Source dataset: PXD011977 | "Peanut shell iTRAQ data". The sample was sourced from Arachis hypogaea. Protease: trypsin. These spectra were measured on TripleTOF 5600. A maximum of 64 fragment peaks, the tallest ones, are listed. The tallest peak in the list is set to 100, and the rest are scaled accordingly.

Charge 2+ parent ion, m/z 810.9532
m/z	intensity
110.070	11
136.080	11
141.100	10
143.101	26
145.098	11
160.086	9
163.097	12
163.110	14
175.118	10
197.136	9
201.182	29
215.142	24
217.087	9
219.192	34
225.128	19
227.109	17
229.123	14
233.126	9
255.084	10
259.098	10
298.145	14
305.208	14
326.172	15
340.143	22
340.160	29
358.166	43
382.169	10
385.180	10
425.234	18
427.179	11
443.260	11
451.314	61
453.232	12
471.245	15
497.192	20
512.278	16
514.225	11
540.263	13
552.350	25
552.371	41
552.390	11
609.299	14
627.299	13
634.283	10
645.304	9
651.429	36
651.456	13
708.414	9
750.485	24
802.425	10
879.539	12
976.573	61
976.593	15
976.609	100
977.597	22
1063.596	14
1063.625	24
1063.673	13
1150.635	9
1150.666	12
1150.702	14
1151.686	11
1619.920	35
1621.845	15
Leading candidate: ELDLSSPEVVTK[iTRAQ8plex]
Reliability: confident, 99%
Molecular formula: C64[13C]7H121N16[15N]O25
Error: -0.4 ppm
Matched intensity: 33%
Bond coverage: 8 of 11
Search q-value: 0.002
Order not fixed by the main ion series: E1-D3, E8-V9
Fragment matches:
ion	m/z
a2	215.142
b2-H2O	225.128
whole tag	305.208
internal PEV	326.172
b3	358.166
internal PEVV	425.234
y1	451.314
b4-H2O	453.232
b4	471.245
b5-H2O	540.263
y2	552.371
b6-H2O	627.299
b6	645.304
y3	651.429
precursor-NH3²⁺	802.425
y5	879.539
y6	976.593
y7	1063.625
y8	1150.666